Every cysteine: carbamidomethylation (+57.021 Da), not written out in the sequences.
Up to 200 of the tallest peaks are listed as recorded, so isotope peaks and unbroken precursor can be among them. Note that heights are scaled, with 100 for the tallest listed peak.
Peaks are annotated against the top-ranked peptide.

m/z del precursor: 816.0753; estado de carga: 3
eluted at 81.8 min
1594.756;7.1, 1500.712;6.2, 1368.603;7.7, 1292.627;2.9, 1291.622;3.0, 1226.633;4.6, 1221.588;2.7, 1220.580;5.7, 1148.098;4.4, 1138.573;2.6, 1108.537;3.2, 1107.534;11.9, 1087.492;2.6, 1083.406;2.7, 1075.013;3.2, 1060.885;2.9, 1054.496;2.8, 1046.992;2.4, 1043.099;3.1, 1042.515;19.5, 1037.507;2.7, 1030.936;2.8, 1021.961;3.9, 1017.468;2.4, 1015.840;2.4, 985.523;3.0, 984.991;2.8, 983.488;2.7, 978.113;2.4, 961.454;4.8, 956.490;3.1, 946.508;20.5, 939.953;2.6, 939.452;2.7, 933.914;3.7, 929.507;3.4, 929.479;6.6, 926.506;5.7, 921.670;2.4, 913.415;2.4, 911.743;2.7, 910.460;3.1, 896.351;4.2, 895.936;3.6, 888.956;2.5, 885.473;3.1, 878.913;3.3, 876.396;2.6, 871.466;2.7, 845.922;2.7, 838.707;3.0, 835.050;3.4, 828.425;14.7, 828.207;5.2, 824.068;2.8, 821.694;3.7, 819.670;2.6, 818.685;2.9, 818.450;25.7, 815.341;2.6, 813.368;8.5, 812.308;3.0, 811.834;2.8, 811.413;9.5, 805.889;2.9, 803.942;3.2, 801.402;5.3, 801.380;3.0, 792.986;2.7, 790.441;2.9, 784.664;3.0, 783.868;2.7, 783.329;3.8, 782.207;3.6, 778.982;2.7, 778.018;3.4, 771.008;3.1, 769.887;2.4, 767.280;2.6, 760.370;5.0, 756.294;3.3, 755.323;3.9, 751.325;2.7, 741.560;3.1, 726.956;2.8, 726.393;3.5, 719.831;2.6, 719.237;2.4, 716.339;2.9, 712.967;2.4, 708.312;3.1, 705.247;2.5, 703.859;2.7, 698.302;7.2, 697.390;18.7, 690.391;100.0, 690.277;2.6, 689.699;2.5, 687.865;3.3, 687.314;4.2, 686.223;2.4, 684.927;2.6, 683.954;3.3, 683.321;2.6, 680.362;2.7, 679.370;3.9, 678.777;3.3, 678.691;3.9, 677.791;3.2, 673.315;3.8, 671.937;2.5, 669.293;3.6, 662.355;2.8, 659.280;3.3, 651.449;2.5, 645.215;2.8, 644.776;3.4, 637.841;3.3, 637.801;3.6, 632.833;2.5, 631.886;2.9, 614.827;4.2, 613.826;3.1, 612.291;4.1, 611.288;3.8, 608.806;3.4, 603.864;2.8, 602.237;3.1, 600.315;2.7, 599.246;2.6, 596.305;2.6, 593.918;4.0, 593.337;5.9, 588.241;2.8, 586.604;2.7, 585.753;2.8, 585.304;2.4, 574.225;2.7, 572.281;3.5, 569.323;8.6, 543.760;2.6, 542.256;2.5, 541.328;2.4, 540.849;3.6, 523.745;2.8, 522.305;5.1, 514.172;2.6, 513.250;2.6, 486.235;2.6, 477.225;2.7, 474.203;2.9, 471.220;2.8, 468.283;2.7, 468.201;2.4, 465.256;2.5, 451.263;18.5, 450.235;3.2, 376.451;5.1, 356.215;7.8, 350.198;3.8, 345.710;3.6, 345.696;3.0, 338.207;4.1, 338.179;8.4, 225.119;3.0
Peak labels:
- 338.179: y2 +YR
- 451.263: y3 +L
- 522.305: y4 +A
- 593.337: y5 +A
- 690.391: y6 +P
- 345.696: y6²⁺
- 818.450: y7 +Q
- 946.508: y8 +Q
- 1220.580: y10 +NC
- 1291.622: y11 +A
- 760.370: y13²⁺ +DI
- 939.452: y16²⁺ +QMV
- 356.215: b3 +ELI
- 569.323: b5 +VN
- 697.390: b6 +Q
- 828.425: b7 +M
- 1042.515: b9 +VD
- 1226.633: b11 +IA
- 1500.712: b13 +NC
- 929.479: y8-NH3
- 637.801: y11-NH3²⁺
- 801.380: y14-NH3²⁺
- 1037.507: y18-NH3²⁺
- 225.119: b2-H2O
- 338.207: b3-H2O
- 679.370: b6-H2O
- 680.362: b6-NH3
- 811.413: b7-NH3
- 910.460: b8-NH3
- 1138.573: b10-NH3
- 474.203: int(QMVD)
- 939.953: y16²⁺ isotope
- 1221.588: y10 isotope
- 1292.627: y11 isotope
Candidate peptides:
  ELIVNQMVDIANCQQPAALYR - 0.99
Modifications: only the fixed ones
Elemental formula: C105H172N30O33S2
Monoisotopic mass: 2445.2145 Da
Matched intensity: 44%
Cleavages seen: 15 of 20
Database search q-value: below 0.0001
From protein: Vitellogenin 3, phosvitinless (vtg3, A0A6P6KWK8)

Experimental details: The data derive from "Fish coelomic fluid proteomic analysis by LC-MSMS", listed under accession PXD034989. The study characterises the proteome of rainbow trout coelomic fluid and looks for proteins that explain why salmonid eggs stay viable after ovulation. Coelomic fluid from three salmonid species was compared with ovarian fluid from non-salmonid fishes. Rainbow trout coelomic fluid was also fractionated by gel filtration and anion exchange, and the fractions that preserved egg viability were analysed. The enzyme used for digestion was trypsin. Instrument for these spectra: timsTOF Pro.